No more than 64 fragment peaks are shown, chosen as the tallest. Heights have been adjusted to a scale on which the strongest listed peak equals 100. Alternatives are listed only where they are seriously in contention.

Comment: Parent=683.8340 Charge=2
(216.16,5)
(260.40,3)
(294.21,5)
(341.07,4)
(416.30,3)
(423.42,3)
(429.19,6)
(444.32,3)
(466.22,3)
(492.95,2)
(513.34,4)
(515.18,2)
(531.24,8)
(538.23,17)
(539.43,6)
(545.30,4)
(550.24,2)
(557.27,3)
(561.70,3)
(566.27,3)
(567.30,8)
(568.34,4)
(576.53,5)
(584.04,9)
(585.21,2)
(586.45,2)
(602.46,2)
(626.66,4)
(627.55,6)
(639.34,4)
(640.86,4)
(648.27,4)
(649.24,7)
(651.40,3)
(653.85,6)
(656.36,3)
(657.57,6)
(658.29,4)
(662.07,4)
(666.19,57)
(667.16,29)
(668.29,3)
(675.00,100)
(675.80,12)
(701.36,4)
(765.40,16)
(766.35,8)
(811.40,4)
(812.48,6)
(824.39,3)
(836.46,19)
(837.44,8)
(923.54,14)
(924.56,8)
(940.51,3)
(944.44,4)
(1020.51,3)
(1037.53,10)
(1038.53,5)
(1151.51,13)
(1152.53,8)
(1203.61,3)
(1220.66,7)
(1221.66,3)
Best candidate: NTNNSAVQDYIK 0.99
Explained intensity: 73%
Ion assignments: 675.00 (prec-H2O++) | 666.19 (y5) | 667.16 (y5 iso1) | 836.46 (y7) | 538.23 (y4) | 765.40 (y6) | 923.54 (y8) | 1151.51 (y10) | 1037.53 (y9) | 531.24 (b5) | 1152.53 (y10 iso1) | 924.56 (y8 iso1) | 837.44 (y7 iso1) | 766.35 (y6 iso1) | 1220.66 (b11) | 649.24 (y5-NH3) | 812.48 (b8-NH3) | 1038.53 (y9 iso1) | 216.16 (b2) | 811.40 (b8-H2O) | 648.27 (y5-H2O) | 701.36 (b7) | 944.44 (b9) | 513.34 (b5-H2O) | 1221.66 (b11 iso1) | 423.42 (y3) | 444.32 (b4) | 416.30 (a4) | 1203.61 (b11-NH3) | 260.40 (y2) | 1020.51 (y9-NH3)

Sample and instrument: Species in the dataset: Bathymodiolus thermophilus and Bathymodiolus azoricus. Experimental condition: material: gill tissue. The proteins had been digested by trypsin. Fragments were measured at unit resolution, so match them within 0.5 m/z.